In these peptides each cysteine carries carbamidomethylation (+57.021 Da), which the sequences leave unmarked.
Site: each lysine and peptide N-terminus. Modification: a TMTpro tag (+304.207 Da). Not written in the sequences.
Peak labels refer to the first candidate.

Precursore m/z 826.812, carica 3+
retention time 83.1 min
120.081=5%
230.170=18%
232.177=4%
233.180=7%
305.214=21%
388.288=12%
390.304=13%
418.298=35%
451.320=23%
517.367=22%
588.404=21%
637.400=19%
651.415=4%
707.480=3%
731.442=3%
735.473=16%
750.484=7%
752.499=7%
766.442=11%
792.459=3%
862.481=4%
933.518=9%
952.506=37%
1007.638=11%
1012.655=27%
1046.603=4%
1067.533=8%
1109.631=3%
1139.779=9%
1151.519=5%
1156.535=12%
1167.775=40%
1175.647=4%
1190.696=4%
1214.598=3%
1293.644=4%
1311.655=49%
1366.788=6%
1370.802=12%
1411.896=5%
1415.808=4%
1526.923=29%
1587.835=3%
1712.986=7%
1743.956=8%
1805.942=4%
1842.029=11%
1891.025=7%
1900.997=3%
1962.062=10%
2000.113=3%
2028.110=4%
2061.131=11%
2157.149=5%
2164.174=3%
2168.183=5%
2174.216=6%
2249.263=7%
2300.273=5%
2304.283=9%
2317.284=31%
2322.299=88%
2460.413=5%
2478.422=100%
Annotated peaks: 2478.422 precursor | 1311.655 y8 | 1167.775 b5 | 952.506 y5 | 418.298 b1 | 1526.923 b8 | 451.320 y1 | 517.367 b2 | 305.214 tag ion | 588.404 b3 | 637.400 y2 | 735.473 b4 | 390.304 a1 | 2061.131 y12 | 766.442 y3 | 1842.029 b11 | 1962.062 y11 | 1139.779 a5 | 1067.533 y6 | 1743.956 y9 | 1712.986 b10 | 750.484 internal VAFK | 1891.025 y10 | 120.081 F immonium | 1411.896 b7 | 1293.644 y8-18 | 2028.110 b12 | 651.415 internal AFK | 792.459 internal KPFD | 707.480 a4 | 1214.598 y7 | 2000.113 a12
Best match: IVAFKPFDGEEWK
How sure: 0.99
Other contenders: none in contention
Mods: only the fixed ones | Explained intensity: 62% | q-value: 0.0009 | Termini: one end was not made by the enzyme | Stretches of unproven order: G9-E10

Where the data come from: The sample derives from Rattus norvegicus. Peptides were produced with trypsin as the protease. What were the spectra measured on? Q Exactive HF.